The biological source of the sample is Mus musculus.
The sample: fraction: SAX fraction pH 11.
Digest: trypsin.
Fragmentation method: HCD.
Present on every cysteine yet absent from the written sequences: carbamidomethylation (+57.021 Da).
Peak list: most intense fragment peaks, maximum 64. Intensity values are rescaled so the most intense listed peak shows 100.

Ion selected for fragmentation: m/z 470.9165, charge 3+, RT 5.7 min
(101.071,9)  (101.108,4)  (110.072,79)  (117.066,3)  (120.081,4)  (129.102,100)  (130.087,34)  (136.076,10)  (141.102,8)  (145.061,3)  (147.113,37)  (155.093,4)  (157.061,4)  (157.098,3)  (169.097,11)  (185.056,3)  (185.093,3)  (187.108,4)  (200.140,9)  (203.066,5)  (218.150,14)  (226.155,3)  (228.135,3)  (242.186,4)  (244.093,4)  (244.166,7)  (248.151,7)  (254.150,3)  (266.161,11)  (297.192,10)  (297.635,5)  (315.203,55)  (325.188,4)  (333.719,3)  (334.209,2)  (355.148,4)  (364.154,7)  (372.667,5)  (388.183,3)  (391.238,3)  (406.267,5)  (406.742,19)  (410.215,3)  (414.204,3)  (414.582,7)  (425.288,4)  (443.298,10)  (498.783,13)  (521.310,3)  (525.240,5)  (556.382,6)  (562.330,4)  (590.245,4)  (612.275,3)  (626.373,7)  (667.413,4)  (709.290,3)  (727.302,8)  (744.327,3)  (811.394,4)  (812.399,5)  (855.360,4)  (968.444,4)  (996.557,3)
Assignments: y1 +K 147.113, y2 +A 218.150, y3 +P 315.203, y4 +K 443.298, y5 +L 556.382, b2 +HK 266.161, b4 +GS 410.215, b5 +D 525.240, b6 +S 612.275, b7 +D 727.302, b7²⁺ 364.154, b8 +Q 855.360, b9 +L 968.444, y1-H2O 129.102, y1-NH3 130.087, y2-H2O 200.140, y3-H2O 297.192, y4-H2O 425.288, y6-NH3 667.413, y6-NH3²⁺ 334.209, b2-H2O 248.151, b6-H2O²⁺ 297.635, b7-H2O 709.290, b7-H2O²⁺ 355.148, int GS-CO 117.066, int PA-CO 141.102, int GS 145.061, int PA 169.097, int SD-H2O 185.056, int SD 203.066, int KP 226.155, int LK 242.186, int DQ 244.093, int KGSD 388.183, immonium Q 101.071, immonium K 101.108, immonium H 110.072
Sequences that fit:
1) HKGSDSDQLKPAK - 99%
Share of listed intensity explained: 78%
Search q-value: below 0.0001
Protein match: Electron transfer flavoprotein-ubiquinone oxidoreductase, mitochondrial (Etfdh, Q921G7)
Taxon: Mus musculus